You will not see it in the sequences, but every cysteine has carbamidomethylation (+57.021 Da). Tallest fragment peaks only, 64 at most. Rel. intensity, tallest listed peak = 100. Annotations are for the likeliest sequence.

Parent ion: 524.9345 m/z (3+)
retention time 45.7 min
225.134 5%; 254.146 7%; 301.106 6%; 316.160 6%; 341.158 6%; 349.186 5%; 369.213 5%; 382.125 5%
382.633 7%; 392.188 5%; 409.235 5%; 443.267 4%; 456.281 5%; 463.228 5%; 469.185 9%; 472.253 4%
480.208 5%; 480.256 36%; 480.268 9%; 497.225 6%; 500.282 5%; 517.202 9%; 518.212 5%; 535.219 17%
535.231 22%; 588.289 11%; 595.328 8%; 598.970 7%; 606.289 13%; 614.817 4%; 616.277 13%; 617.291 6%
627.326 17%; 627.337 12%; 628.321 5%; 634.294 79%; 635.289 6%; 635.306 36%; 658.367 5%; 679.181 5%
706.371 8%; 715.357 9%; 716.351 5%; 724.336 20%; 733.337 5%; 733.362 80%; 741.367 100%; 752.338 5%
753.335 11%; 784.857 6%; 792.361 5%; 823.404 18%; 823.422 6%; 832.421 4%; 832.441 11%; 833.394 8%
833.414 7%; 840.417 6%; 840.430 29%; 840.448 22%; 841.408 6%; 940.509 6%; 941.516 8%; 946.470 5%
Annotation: 480.256 is y4 | 627.326 is y5 +F | 741.367 is y6 +N | 840.430 is y7 +V | 535.231 is b5 | 634.294 is b6 +V | 733.362 is b7 +V | 832.421 is b8 +V | 946.470 is b9 +N | 392.188 is y3-NH3 | 463.228 is y4-NH3 | 724.336 is y6-NH3 | 823.404 is y7-NH3 | 616.277 is b6-H2O | 715.357 is b7-H2O
Top hit: HPNADVVVNFASFR (confidence 90%)
PTMs: none | Molecular formula: C71H105N21O20 | Monoisotopic mass: 1571.7845 Da | Precursor error: -1.8 ppm | Intensity explained: 54% | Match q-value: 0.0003 | Neutral mass: 1571.782 Da

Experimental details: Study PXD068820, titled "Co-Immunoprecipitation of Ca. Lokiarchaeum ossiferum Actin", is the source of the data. Organism: Candidatus Lokiarchaeum ossiferum. Digestion of the proteins employed trypsin. The measurements were made on timsTOF HT.